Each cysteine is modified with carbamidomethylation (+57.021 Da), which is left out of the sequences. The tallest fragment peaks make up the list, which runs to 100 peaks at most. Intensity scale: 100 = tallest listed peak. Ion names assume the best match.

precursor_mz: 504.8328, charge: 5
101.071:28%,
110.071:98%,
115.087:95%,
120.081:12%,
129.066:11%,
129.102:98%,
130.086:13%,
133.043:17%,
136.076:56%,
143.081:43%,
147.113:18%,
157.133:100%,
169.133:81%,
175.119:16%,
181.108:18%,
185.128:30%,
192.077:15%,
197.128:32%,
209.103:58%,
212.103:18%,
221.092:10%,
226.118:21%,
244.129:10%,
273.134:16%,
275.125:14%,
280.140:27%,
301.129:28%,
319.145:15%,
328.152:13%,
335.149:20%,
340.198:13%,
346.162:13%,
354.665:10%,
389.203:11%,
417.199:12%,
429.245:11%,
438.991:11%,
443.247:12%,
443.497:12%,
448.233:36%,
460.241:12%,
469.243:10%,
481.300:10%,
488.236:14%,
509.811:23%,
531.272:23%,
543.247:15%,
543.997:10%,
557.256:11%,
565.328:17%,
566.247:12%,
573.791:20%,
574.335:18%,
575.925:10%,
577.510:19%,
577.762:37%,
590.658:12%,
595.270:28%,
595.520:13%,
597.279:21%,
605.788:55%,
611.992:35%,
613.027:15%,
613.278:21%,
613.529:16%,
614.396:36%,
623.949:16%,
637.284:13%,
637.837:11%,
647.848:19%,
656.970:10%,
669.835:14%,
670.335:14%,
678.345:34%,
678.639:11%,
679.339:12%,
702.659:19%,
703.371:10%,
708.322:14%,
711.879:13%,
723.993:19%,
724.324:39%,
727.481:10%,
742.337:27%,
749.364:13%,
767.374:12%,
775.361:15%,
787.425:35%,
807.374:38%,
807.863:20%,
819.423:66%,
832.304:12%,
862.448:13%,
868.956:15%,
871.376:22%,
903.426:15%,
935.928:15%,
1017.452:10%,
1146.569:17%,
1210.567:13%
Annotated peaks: [(175.119, "y1"), (335.149, "y2"), (448.233, "y3"), (595.270, "y4"), (742.337, "y5"), (871.376, "y6"), (557.256, "y8++"), (1210.567, "y9"), (605.788, "y9++"), (669.835, "y10++"), (807.374, "y12++"), (623.949, "y15+++"), (723.993, "y17+++"), (143.081, "b2"), (488.236, "b5"), (708.322, "b7"), (354.665, "b7++"), (531.272, "y4-CH4SO"), (1146.569, "y9-CH4SO"), (573.791, "y9-CH4SO++"), (597.279, "y9-NH3++"), (637.837, "y10-CH4SO++"), (775.361, "y12-CH4SO++"), (115.087, "a2"), (460.241, "a5"), (280.140, "int AAH"), (340.198, "int KPN"), (346.162, "int AHH"), (417.199, "int AAHH"), (469.243, "int PNKE"), (101.071, "imm Q"), (110.071, "imm H"), (120.081, "imm F"), (133.043, "imm C(cam)"), (136.076, "imm Y"), (670.335, "y10++ isotope"), (724.324, "y17+++ isotope")]
What it could be:
  AAAHHYGAQCDKPNKEFM[+15.9949]LCR, probability 99%
Formula: C106H162N34O32S3
Theoretical neutral mass: 2519.1257 Da
Explained intensity: 41%
Bond coverage: 15 of 20
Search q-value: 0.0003
Observed mass: 2519.128 Da
Residues whose order the peaks leave open: A3-H4, A8-Q9, C10-D11, N14-K15

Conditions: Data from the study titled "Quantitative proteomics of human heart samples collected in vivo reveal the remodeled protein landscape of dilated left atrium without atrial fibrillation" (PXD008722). This sample is of Homo sapiens origin. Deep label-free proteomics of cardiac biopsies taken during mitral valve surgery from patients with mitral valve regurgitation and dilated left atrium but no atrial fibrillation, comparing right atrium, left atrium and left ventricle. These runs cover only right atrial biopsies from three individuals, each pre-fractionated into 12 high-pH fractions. Recorded for this sample: material: right atrium biopsy; clinical group: mitral valve regurgitation; fraction: 10. Proteolytic enzyme: trypsin. The measurements used Q Exactive as the mass spectrometer and HCD for fragmentation.